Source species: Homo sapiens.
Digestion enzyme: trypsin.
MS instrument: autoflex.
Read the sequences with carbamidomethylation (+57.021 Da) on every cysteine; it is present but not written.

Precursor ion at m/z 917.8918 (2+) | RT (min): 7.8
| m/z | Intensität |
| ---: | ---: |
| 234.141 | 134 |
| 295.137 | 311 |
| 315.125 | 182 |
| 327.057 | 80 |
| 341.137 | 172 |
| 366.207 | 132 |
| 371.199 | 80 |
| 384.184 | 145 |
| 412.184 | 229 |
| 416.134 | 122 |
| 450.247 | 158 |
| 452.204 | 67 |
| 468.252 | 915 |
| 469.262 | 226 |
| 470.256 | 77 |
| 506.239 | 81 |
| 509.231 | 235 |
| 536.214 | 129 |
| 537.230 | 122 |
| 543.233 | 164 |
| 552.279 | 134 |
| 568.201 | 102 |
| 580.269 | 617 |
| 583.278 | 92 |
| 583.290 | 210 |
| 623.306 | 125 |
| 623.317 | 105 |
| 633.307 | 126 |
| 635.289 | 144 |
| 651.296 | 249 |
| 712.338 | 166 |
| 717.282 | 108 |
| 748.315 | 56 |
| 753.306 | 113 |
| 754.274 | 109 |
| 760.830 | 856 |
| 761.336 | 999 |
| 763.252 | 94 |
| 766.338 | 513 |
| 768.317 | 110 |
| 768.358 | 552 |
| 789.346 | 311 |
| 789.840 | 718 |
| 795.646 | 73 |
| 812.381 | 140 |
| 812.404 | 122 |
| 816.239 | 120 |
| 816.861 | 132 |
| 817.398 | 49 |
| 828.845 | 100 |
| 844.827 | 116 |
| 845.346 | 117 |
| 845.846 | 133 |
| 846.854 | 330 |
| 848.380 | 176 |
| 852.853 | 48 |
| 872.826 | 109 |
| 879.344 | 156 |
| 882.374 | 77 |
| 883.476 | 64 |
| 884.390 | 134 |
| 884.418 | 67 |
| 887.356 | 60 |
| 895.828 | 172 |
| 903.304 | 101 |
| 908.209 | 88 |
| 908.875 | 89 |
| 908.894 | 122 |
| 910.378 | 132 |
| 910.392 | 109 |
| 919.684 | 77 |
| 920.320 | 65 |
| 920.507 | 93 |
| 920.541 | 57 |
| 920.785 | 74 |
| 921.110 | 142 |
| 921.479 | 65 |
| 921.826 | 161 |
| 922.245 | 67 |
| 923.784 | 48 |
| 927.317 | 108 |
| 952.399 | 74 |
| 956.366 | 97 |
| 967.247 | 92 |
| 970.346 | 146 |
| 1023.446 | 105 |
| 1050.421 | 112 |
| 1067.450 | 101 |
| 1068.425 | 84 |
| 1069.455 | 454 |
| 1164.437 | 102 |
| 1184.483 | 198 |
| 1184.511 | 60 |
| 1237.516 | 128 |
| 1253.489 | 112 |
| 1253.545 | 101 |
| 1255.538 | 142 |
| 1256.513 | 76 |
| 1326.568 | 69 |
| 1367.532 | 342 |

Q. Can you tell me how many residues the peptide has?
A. The peptide has 19 residues.

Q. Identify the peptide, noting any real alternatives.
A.
- AADGPPAADGEDGQDPHSK (99%)

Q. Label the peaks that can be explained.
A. y2 at 234.14, b4 at 315.13, y3 at 371.20, a5 at 384.18, b5 at 412.18, y4-H2O at 450.25, y4 at 468.25, b6 at 509.23, a7 at 552.28, b7 at 580.27, y5 at 583.28, b8-H2O at 633.31, b8 at 651.30, b9-H2O at 748.32, y15 2+ at 760.83, y15 2+ M+1 at 761.34, b9 at 766.34, y7 at 768.36, y16 2+ at 789.35, b18 2+ at 844.83, y17 2+ at 846.85, y18 2+ at 882.37, parent-H2O 2+ at 908.89, b11 at 952.40, y10 at 1069.46, y11 at 1184.48, y12-H2O at 1237.52, y12 at 1255.54, y13 at 1326.57, b15 at 1367.53

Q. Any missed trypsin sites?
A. The peptide contains none.

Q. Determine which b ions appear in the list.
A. b4, b5, b6, b7, b8, b9, b11, b15 and b18.

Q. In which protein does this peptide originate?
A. Thioredoxin domain-containing protein 5 (TXNDC5, Q8NBS9), residues 45 to 63.